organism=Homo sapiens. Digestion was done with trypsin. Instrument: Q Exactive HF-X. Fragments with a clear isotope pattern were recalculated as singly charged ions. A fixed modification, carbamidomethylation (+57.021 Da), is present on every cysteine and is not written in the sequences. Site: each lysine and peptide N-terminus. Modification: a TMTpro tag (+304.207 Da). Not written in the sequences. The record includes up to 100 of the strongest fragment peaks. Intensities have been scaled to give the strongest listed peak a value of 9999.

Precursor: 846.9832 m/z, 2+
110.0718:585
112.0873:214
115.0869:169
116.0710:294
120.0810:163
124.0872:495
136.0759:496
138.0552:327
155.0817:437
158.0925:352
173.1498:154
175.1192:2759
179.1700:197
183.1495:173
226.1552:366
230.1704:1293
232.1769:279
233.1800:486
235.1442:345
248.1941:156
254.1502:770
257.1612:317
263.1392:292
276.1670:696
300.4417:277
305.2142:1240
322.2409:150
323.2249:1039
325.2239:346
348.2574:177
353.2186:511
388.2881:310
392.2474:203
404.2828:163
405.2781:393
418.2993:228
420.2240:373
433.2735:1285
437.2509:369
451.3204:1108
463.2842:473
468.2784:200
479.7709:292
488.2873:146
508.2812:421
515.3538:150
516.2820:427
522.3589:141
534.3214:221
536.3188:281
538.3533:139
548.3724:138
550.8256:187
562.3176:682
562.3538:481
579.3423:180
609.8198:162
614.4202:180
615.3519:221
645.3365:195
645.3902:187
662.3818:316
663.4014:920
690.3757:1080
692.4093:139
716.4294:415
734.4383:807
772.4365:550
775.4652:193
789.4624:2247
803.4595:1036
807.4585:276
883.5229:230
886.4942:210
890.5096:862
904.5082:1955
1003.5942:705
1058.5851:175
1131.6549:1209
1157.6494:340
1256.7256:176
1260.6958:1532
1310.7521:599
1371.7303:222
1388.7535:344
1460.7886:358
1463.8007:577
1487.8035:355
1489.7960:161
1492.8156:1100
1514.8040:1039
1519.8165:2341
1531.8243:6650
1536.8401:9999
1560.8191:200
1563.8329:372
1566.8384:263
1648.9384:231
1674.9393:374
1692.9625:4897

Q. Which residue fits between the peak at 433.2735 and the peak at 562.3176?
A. The step is 129.0441; glutamate (E) has residue mass 129.0426 and matches it.

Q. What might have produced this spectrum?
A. QEQLTPGVVYVR [secure]

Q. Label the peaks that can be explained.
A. 112.0873: imm. R-NH3 | 136.0759: imm. Y | 158.0925: y1-NH3 | 175.1192: y1 | 254.1502: int PGV | 257.1612: y2-NH3 | 305.2142: whole tag | 353.2186: int PGVV | 405.2781: a1 | 420.2240: y3-NH3 | 433.2735: b1 | 437.2509: y3 | 516.2820: int PGVVY | 534.3214: a2 | 536.3188: y4 | 562.3176: b2 | 615.3519: int PGVVYV | 662.3818: a3 | 690.3757: b3 | 692.4093: y6 | 772.4365: y7-NH3 | 775.4652: a4 | 789.4624: y7 | 803.4595: b4 | 886.4942: b5-H2O | 890.5096: y8 | 904.5082: b5 | 1003.5942: y9 | 1058.5851: b7 | 1131.6549: y10 | 1157.6494: b8 | 1256.7256: b9 | 1260.6958: y11 | 1692.9625: parent

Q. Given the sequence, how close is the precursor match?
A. m/z calculated: 846.9838. Resulting error: -0.7 ppm.

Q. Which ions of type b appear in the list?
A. b1, b2, b3, b4, b5, b7, b8 and b9.